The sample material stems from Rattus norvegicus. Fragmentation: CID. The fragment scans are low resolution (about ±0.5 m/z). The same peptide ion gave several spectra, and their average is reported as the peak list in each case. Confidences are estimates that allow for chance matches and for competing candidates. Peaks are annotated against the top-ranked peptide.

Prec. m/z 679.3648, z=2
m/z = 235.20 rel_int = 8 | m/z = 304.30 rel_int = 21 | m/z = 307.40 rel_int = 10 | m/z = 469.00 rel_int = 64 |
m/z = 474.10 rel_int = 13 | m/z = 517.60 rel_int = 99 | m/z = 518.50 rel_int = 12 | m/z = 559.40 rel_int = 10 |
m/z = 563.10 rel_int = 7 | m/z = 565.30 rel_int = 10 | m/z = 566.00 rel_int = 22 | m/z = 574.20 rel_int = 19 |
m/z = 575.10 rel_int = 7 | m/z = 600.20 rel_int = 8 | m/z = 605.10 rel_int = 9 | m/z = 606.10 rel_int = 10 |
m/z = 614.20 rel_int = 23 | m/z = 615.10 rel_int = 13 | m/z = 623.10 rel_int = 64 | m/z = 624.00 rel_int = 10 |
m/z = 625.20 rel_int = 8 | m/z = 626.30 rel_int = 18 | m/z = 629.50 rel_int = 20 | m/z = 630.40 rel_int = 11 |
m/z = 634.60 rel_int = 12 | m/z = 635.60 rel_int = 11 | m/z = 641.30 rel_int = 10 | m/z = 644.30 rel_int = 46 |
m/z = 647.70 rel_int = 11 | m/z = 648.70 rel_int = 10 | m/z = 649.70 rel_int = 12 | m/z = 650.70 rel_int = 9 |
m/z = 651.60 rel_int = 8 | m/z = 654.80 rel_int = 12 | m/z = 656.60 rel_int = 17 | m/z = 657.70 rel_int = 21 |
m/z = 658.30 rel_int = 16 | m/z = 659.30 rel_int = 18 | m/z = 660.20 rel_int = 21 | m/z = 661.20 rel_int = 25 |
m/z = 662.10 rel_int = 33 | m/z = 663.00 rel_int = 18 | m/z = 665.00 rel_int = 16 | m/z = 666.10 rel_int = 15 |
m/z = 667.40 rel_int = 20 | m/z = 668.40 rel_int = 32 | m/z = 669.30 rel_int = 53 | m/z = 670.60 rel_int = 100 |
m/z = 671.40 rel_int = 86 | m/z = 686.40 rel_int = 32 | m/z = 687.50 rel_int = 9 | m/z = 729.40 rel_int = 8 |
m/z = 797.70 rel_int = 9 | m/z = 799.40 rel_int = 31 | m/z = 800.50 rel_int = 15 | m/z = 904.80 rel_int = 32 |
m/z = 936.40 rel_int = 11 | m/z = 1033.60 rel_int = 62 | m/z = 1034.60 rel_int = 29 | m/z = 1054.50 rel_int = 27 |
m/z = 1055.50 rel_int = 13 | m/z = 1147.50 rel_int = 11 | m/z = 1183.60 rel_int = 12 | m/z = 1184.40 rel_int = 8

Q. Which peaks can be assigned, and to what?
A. y2 at 304.30, y8++ at 469.00, y9++ at 517.60, b5 at 559.40, y11++ at 623.10, y5 at 629.50, precursor-H2O++ at 670.60, y6 at 686.40, y6 13C at 687.50, b7 at 729.40, y7 at 799.40, y7 13C at 800.50, y8 at 936.40, y9 at 1033.60, y9 13C at 1034.60, b10 at 1054.50, b10 13C at 1055.50, y10 at 1147.50, b11 at 1183.60, b11 13C at 1184.40

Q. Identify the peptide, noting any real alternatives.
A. LPNPHLGPVEER (99%)

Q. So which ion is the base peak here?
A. Identity of m/z 670.60: precursor-H2O++ - the whole peptide after loss of water.

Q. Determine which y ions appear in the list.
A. y2, y5, y6, y7, y8, y9, y10 and y11.

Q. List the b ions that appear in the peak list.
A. b5, b7, b10 and b11.

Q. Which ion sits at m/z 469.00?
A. Identity of m/z 469.00: y8++ - the last 8 residues (HLGPVEER), charge 2+.